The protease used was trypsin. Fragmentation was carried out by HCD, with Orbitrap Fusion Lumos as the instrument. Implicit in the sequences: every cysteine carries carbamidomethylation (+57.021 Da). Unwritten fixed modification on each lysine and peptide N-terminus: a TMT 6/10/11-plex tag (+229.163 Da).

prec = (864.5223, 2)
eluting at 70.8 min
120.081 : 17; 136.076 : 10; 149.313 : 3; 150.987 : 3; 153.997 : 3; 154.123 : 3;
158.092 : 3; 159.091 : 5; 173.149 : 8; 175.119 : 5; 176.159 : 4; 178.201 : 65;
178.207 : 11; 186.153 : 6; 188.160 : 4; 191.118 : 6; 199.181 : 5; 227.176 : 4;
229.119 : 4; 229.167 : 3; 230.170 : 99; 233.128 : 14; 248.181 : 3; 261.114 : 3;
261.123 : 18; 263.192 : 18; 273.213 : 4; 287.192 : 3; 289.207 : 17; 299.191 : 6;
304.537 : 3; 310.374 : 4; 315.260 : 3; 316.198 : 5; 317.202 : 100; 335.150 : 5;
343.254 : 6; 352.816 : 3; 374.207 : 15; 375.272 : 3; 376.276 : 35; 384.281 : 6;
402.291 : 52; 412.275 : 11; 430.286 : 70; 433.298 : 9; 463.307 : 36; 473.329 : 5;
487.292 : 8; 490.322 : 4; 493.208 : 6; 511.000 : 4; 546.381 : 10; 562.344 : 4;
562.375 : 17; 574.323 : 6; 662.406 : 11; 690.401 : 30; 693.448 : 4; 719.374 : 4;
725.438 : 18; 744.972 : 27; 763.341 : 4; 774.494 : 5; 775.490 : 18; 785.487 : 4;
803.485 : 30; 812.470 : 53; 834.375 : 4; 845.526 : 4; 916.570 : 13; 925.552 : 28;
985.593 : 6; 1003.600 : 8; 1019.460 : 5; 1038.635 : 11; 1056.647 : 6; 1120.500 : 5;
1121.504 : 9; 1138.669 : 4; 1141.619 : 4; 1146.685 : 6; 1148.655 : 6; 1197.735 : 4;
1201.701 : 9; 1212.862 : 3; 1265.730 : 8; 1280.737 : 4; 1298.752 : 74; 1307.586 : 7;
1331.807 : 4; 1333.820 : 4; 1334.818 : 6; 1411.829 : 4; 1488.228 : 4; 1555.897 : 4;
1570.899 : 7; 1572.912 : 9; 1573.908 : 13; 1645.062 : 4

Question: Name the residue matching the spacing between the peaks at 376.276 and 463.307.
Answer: Taking the difference yields 87.031, in agreement with serine (S), residue mass 87.032.

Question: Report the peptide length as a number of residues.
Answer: It has 11 residues.

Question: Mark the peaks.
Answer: y1 +K (376.276); y2 +S (463.307); y3 +V (562.375); y4 +Y (725.438); y5 +S (812.470); y6 +I (925.552); y7 +I (1038.635); y8 +Y (1201.701); y9 +P (1298.752); y10 +I (1411.829); b1 +S (317.202); b2 +I (430.286); b4 +PY (690.401); b5 +I (803.485); b6 +I (916.570); b7 +S (1003.600); b9 +YV (1265.730); y9-H2O (1280.737); b2-H2O (412.275); b7-H2O (985.593); b8-H2O (1148.655); a1 (289.207); a2 (402.291); a4 (662.406); a5 (775.490); int. II-CO (199.181); int. II (227.176); int. PY-CO (233.128); int. PY (261.123); int. IPY (374.207); int. IPYI (487.292); int. PYIIS (574.323); immonium Y (136.076); cleaved tag (230.170)

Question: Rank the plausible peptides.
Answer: SIPYIISYVSK (confident, 99%)

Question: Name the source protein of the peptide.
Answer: Oxaloacetate tautomerase FAHD1, mitochondrial (Fahd1, Q8R0F8), residues 165 to 175.